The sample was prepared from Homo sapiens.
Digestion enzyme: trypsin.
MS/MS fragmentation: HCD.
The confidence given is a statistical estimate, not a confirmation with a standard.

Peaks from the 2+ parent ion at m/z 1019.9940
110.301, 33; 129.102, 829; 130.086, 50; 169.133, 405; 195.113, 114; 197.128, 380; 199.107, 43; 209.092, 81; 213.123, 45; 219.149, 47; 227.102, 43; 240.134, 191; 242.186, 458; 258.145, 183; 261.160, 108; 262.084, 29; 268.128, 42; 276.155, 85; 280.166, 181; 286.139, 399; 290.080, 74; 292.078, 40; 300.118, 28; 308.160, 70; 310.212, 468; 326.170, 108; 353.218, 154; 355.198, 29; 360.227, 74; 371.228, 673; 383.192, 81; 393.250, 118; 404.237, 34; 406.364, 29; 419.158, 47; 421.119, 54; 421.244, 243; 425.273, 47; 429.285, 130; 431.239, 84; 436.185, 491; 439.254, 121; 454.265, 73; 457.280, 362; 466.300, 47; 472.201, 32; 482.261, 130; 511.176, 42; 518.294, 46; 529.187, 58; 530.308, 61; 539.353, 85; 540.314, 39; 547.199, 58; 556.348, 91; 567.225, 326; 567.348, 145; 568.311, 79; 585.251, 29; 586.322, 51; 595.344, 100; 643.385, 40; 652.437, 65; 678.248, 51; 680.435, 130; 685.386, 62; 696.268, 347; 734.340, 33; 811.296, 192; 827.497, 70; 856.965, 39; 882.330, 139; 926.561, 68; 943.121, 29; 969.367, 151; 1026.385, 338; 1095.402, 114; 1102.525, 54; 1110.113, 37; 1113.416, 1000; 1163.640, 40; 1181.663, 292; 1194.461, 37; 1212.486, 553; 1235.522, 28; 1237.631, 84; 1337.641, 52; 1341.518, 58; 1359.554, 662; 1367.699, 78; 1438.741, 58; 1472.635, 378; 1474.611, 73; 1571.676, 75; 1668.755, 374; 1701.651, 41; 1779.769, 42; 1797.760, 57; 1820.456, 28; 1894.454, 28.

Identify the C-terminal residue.
Lysine, K.

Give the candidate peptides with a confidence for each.
#1 LKEPVLFVSGSADEMC(cam)EK (0.99)

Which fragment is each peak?
y(10) (1113.416) | y(1)-H2O (129.102) | b(3) (371.228) | y(12) (1359.554) | y(11) (1212.486) | y(3) (436.185) | int(PVL) (310.212) | b(2) (242.186) | int(PV-CO) (169.133) | int(PV) (197.128) | y(13) (1472.635) | y(15) (1668.755) | int(PVLF) (457.280) | y(5) (696.268) | y(9) (1026.385) | y(4) (567.225) | y(6) (811.296) | y(2)-H2O (258.145) | b(3)-H2O (353.218) | y(8) (969.367) | b(5) (567.348) | y(7) (882.330) | b(6) (680.435) | int(EPVL) (439.254) | y(10)-H2O (1095.402) | int(EPV) (326.170) | int(LF) (261.160) | int(PVLFV) (556.348) | a(5) (539.353) | y(2) (276.155) | int(EP-H2O) (209.092) | int(VLF) (360.227) | int(C(cam)E) (290.080) | int(KEPV) (454.265) | b(7) (827.497) | int(EPV-H2O) (308.160) | b(8) (926.561) | a(6) (652.437) | int(EMC(cam)) (421.119) | y(1)-NH3 (130.086) | y(3)-NH3 (419.158) | int(EP-CO) (199.107) | int(EP) (227.102) | int(MC(cam)) (292.078) | int(C(cam)E-CO) (262.084) | int(KEP) (355.198)